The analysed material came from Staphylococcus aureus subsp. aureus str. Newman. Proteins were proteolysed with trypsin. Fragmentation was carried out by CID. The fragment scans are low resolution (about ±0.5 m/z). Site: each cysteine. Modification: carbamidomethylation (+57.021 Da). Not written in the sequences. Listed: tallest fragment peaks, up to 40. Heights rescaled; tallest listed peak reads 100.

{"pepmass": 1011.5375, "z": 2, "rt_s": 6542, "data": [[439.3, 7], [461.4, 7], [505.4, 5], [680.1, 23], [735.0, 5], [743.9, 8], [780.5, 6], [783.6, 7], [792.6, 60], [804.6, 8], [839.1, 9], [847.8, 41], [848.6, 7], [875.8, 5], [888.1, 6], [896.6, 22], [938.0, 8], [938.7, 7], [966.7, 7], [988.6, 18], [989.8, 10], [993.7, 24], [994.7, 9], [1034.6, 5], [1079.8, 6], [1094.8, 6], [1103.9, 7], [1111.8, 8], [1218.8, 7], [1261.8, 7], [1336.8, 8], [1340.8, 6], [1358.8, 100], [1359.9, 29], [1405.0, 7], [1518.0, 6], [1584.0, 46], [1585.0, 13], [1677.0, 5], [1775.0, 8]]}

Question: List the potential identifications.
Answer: FYQPKPGTDLAWLSAVTK, probability 0.99

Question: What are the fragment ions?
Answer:
439.3 → b3
505.4 → y5
680.1 → y13++
743.9 → y14++
783.6 → y15-H2O++
792.6 → y15++
804.6 → y7
847.8 → y16-H2O++
875.8 → y8
888.1 → b16++
988.6 → y9
989.8 → y9 iso1
1034.6 → b9
1218.8 → b11
1261.8 → y12
1340.8 → y13-H2O
1358.8 → y13
1359.9 → y13 iso1
1405.0 → b12
1518.0 → b13
1584.0 → y15
1585.0 → y15 iso1
1775.0 → b16

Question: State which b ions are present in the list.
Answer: b3, b9, b11, b12, b13 and b16.

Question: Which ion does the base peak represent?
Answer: The signal at m/z 1358.8 is annotated y13: the last 13 residues (PGTDLAWLSAVTK), charge 1+.

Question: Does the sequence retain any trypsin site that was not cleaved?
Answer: It has none.

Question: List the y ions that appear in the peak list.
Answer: y5, y7, y8, y9, y12, y13, y14 and y15.